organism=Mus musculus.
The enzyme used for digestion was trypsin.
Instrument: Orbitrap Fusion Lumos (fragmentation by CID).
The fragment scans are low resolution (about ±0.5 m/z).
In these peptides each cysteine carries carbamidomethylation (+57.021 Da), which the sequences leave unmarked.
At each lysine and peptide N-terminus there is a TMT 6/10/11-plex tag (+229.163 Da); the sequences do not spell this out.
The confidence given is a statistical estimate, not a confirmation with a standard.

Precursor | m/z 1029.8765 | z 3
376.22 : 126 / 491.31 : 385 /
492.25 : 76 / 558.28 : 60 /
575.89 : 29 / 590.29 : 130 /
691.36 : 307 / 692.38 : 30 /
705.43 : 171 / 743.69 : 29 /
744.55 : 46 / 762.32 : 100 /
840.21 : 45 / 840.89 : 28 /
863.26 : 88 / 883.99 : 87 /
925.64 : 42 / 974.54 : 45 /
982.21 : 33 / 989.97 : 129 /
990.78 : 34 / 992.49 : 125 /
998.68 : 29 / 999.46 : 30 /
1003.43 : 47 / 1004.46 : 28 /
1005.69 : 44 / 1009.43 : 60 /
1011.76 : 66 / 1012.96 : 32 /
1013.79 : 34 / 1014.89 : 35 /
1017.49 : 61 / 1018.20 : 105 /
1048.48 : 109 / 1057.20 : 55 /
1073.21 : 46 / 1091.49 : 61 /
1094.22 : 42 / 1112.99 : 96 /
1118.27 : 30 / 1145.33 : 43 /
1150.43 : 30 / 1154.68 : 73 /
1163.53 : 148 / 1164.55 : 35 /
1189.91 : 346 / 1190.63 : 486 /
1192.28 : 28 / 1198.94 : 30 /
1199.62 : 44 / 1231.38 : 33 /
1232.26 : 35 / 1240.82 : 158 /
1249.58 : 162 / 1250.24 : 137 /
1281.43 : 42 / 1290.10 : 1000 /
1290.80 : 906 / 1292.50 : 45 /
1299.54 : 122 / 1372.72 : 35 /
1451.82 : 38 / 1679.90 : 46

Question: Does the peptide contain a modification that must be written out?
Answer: Negative.

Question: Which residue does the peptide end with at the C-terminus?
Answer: It is lysine (K).

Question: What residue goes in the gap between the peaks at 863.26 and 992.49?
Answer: The residue mass of glutamate (E) is 129.04, which matches the gap of 129.23.

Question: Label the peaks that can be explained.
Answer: 376.22 [y1+]; 491.31 [y2+]; 492.25 [y2+ M+1]; 558.28 [b4+]; 590.29 [y3+]; 691.36 [y4+]; 692.38 [y4+ M+1]; 705.43 [b5+]; 762.32 [y5+]; 863.26 [y6+]; 883.99 [b15++]; 974.54 [y7-H2O+]; 989.97 [b17-H2O++]; 992.49 [y7+]; 1003.43 [b8+]; 1004.46 [b8+ M+1]; 1048.48 [b18++]; 1112.99 [b19++]; 1150.43 [b9+]; 1154.68 [b20-H2O++]; 1163.53 [b20++]; 1189.91 [b21-H2O++]; 1192.28 [y20++]; 1240.82 [b22-H2O++]; 1249.58 [b10+ or b22++]; 1290.10 [b23-H2O++]; 1299.54 [b23++]; 1451.82 [b12+]; 1679.90 [b14+]

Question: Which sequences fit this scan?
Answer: GTGLFPSNFVTTDLSTEVETATVDK (prob. 0.99)

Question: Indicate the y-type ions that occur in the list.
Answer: y1, y2, y3, y4, y5, y6, y7 and y20.

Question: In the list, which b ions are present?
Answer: b4, b5, b8, b9, b12, b14, b15, b18, b19, b20 and b23.